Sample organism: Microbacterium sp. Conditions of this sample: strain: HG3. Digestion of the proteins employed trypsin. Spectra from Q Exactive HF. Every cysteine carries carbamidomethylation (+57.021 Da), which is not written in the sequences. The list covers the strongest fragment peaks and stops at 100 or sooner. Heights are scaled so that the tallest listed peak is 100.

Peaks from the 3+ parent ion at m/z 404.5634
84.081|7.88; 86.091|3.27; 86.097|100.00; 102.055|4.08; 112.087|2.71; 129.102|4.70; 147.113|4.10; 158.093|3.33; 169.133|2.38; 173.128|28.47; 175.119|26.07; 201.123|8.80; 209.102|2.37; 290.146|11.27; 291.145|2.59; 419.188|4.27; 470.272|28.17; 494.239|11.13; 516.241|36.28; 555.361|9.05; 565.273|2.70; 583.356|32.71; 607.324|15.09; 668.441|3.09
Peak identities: {"175.119": "y(1) +R", "290.146": "y(2) +D", "419.188": "y(3) +E", "516.241": "y(4) +P", "470.272": "b(4)", "583.356": "b(5) +L", "158.093": "y(1)-NH3", "555.361": "a(5)", "86.097": "immonium L/I", "102.055": "immonium E", "112.087": "immonium R-NH3"}
Candidate: RIAELLPEDR (0.99)
Modifications: none
Error: +1.1 ppm
Cleavages seen: 6 of 9
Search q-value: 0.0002
Precursor neutral mass: 1210.668 Da
Residues the ladder does not order: R1-E4